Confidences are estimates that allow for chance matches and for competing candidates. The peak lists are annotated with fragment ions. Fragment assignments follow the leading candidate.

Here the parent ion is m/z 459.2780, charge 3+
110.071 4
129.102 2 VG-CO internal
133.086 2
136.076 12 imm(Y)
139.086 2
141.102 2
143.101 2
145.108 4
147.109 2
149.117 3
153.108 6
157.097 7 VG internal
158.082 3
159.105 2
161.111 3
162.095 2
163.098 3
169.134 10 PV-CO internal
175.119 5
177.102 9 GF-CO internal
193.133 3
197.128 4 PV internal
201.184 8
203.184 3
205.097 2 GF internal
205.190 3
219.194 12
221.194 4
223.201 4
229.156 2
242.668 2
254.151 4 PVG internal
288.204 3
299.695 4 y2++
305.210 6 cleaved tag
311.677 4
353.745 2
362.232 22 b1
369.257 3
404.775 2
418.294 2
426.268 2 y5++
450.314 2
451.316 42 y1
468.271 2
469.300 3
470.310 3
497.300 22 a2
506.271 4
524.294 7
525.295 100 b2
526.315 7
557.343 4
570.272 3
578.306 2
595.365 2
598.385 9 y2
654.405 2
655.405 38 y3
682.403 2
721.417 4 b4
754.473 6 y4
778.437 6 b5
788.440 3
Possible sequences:
- (itraq8)-GYPVGFK(itraq8)	99%
Elemental formula: C52[13C]14H102N14[15N]2O15
Monoisotopic mass: 1374.8121 Da
Error: +0.1 ppm
Bonds covered: 6 of 6
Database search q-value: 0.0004
Neutral mass: 1374.812 Da

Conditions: Sample organism: Phaeodactylum tricornutum. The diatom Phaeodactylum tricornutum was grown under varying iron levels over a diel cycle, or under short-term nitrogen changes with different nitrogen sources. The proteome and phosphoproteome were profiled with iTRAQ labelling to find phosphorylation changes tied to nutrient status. Conditions of this sample: material: cells. Peptides were generated by digestion with trypsin. The spectra were recorded on LTQ Orbitrap Velos.